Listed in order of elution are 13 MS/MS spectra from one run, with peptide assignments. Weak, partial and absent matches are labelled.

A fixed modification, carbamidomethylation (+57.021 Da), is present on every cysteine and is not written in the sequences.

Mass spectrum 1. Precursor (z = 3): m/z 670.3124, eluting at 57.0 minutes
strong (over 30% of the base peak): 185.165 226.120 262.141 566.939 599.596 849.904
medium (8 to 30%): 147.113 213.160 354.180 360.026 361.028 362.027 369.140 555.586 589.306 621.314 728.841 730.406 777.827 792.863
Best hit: VLPQQEASDSGS(ph)PKKDDK 0.40 or VLPQQEASDS(ph)GSPKKDDK 0.10 or VLPQQEAS(ph)DSGSPKKDDK 0.10 or another sequence or form 0.40
The fragments leave the site open.
Peaks accounted for (first sequence): a2 185.165, y16+++ 599.596, y2 262.141, y16-H3PO4++ 849.904, b2 213.160, y14-NH3++ 777.827, internal PQQ 354.180, y6 730.406, y1 147.113

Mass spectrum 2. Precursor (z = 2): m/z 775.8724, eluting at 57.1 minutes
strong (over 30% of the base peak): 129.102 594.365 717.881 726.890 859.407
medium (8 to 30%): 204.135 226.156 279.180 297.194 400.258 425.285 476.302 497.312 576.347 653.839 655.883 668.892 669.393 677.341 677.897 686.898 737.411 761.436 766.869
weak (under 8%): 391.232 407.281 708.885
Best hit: KPAKS(ph)PTS(ph)PPPVGK 0.90
Error: -0.3 ppm
Peaks accounted for: y6 594.365, y1-H2O 129.102, prec-H3PO4++ 726.890, b8-H3PO4 859.407, b2 226.156, y5 497.312, y2 204.135, b3-H2O 279.180, y4 400.258, b3 297.194, b4 425.285, prec-H2O++ 766.869, b13-H3PO4++ 653.839, b4-H2O 407.281

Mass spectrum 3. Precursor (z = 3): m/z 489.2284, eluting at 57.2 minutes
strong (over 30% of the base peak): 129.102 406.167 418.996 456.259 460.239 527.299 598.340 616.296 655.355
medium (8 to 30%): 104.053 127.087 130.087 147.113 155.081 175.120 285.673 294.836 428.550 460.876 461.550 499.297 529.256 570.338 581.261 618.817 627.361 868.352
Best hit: IRADAAGPSS(ph)PSEK 0.90 or IRADAAGPS(ph)SPSEK 0.05
The fragments leave the site open.
Error: +1.6 ppm
Peaks accounted for (first sequence): b5 527.299, b7 655.355, b4 456.259, y1-H2O 129.102, y7++ 406.167, b6 598.340, y4 460.239, y6-H3PO4 616.296, y5-H3PO4 529.256, a6 570.338, internal GP 155.081, y8 868.352, y1 147.113, b2-NH3++ 127.087, a7 627.361, a5 499.297, y1-NH3 130.087

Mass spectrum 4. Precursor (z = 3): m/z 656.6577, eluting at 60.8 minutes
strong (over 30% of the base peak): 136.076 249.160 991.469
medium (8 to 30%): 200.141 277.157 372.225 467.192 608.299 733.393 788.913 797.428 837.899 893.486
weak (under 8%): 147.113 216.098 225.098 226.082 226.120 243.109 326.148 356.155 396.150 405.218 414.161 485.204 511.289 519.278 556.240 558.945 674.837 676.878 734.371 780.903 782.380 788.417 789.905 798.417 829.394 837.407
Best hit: YIQNTSAAKPVQQS(ph)PQK 0.99
Error: -0.0 ppm
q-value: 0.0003
Peaks accounted for: a2 249.160, Imm-Y 136.076, y8 991.469, y8-H3PO4 893.486, y3 372.225, b2 277.157, y15-NH3++ 837.899, y15-H3PO4++ 797.428, y14-H3PO4++ 733.393, internal AK 200.141, y14++ 782.380, b15-H3PO4++ 798.417, internal NT 216.098, internal QN 243.109, y15-H2O++ 837.407, b3 405.218, internal PQ 226.120, y1 147.113, y9-H3PO4++ 511.289, y12++ 674.837

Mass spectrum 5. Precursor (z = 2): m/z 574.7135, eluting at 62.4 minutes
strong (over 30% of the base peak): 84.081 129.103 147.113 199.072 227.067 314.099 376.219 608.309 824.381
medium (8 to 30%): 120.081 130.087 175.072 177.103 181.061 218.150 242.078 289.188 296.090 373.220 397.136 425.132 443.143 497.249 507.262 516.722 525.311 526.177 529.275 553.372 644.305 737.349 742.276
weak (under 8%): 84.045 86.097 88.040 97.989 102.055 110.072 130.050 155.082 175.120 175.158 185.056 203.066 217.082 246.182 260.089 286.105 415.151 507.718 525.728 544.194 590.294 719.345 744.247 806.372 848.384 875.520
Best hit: (ac)-S(ph)DSETMSAAK 0.90 or (ac)-SDS(ph)ETMSAAK 0.05
The fragments leave the site open.
Error: +1.7 ppm
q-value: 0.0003
Peaks accounted for (first sequence): b2-H3PO4 227.067, internal SE-H2O 199.072, y6 608.309, y1 147.113, y1-H2O 129.103, b3-H3PO4 314.099, y8 824.381, Imm-K-NH3 84.081, y4 376.219, y2 218.150, y1-NH3 130.087, y7 737.349, y3 289.188, internal DS-CO 175.072, y5 507.262, b4-H3PO4 443.143, Imm-D 88.040, internal DS-H2O 185.056, prec-H3PO4++ 525.728, y7-H2O 719.345, y8-H2O 806.372, Imm-E-H2O 84.045, internal DS 203.066, b5-H3PO4 544.194, y6-H2O 590.294, internal SE 217.082, Imm-E 102.055

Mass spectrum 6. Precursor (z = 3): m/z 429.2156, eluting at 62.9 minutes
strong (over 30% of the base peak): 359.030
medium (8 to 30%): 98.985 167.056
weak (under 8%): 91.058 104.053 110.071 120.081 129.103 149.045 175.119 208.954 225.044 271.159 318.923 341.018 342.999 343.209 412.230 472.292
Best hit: KFDGLSKS(ph)PAR 0.85 or KFDGLS(ph)KSPAR 0.05
The fragments leave the site open.
Error: +1.7 ppm
Peaks accounted for (first sequence): y3 343.209, y4-H3PO4 412.230, y1 175.119, Imm-F 120.081

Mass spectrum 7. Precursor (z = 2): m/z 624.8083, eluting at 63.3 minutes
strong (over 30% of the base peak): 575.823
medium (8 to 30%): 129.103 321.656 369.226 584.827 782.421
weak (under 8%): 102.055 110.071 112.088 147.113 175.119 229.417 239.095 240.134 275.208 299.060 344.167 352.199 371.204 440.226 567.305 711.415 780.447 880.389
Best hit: RVDS(ph)ASAIPPR 0.90
Error: -0.2 ppm
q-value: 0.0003
Peaks accounted for: prec-H3PO4++ 575.823, y3 369.226, b8-H3PO4 782.421, b8 880.389, b3 371.204, b4-H3PO4 440.226, y3-NH3 352.199, y1 175.119, y8-H3PO4 780.447, y7 711.415, Imm-R-NH3 112.088

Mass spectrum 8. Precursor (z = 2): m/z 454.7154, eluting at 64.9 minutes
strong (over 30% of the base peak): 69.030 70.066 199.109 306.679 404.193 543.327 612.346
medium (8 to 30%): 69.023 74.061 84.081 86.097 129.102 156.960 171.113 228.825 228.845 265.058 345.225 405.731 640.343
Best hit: TPS(ph)PTGLR 0.99
Error: -0.2 ppm
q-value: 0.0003
Peaks accounted for: Imm-P 70.066, y6-H3PO4++ 306.679, y7++ 404.193, y5 543.327, b2 199.109, y6-H3PO4 612.346, a2 171.113, prec-H3PO4++ 405.731, Imm-L/I 86.097, internal PS(ph) 265.058, a1 74.061, y3 345.225

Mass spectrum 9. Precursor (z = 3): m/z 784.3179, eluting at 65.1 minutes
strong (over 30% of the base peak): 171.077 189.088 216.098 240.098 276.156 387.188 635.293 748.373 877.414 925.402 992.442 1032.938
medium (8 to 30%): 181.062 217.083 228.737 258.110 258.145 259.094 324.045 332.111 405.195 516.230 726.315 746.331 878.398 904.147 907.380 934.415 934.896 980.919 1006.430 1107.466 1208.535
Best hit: STSQNS(ph)NTDKTDDELTEEEK 0.80 or STSQNSNT(ph)DKTDDELTEEEK 0.15
The fragments leave the site open.
Peaks accounted for (first sequence): b2 189.088, y5 635.293, y16-H3PO4++ 925.402, b2-H2O 171.077, y8 992.442, y7 877.414, y2 276.156, y18-H3PO4++ 1032.938, internal SQ 216.098, y6 748.373, y3-H2O 387.188, y9 1107.466, y2-H2O 258.145, y10 1208.535, y3 405.195, internal TDD 332.111, y4-H2O 516.230, y12++ 726.315, internal TD 217.083, internal EE 259.094, b3-H2O 258.110

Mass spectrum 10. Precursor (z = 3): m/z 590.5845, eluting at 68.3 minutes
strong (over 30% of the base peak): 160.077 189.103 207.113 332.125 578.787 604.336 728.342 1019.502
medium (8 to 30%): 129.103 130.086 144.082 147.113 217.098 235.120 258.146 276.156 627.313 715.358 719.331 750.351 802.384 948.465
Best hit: S(ph)FDSPHASEQSQIEK 0.98
Error: +0.6 ppm
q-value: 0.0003
Peaks accounted for: y13++ 728.342, b3-H3PO4 332.125, y5 604.336, y10++ 578.787, y9 1019.502, y8 948.465, y1 147.113, y13-H2O++ 719.331, y1-H2O 129.103, y11++ 627.313, internal PH 235.120, y2-H2O 258.146, y2 276.156, y1-NH3 130.086, b2-H3PO4 217.098, y6-NH3 715.358

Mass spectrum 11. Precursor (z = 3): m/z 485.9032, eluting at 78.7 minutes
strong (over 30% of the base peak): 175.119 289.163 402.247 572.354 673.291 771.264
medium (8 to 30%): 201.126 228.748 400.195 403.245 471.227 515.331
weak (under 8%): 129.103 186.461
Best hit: RSSS(ph)ASDLGIINR 0.35 or RS(ph)SSASDLGIINR 0.30 or RSS(ph)SASDLGIINR 0.30
The fragments leave the site open.
Peaks accounted for (first sequence): y5 572.354, y3 402.247, b7-H3PO4 673.291, b7 771.264, y2 289.163, y1 175.119, b5-H3PO4 471.227, y4 515.331, b4-H3PO4 400.195

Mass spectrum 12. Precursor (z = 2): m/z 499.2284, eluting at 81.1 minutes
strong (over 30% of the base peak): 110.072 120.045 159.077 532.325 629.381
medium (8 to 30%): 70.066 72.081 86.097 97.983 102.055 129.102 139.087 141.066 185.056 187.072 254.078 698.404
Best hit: SNS(ph)PPIFR 0.90
Error: -0.8 ppm
Peaks accounted for: y5 629.381, y4 532.325, Imm-P 70.066, Imm-L/I 86.097, y6-H3PO4 698.404, b2-NH3 185.056

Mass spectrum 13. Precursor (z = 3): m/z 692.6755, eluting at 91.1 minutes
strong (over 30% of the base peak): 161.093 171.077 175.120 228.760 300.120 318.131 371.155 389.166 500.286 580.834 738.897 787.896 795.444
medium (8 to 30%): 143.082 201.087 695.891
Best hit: STEALSQTPLGRPAS(ph)PLDR 0.90
Error: -0.1 ppm
Peaks accounted for: b2-H2O 171.077, y14-H3PO4++ 738.897, y4 500.286, y15-H3PO4++ 795.444, y1 175.120, y11-H3PO4++ 580.834, b3-H2O 300.120, b3 318.131, b4-H2O 371.155, b4 389.166, a2 161.093, y14++ 787.896, internal EA 201.087

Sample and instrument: Sample organism: Caenorhabditis elegans. The study asks how C. elegans encodes a learned salt concentration, and seeks neuronal targets of the kinase PKC-1. Neuron-specific proteins were biotinylated by pan-neuronal TurboID and enriched with streptavidin. Total and phosphopeptide profiles were then compared between pkc-1 loss-of-function mutants and worms expressing gain-of-function pkc-1 pan-neuronally, in triplicate. The proteins had been digested by trypsin. Recorded with HCD fragmentation (instrument: Q Exactive HF).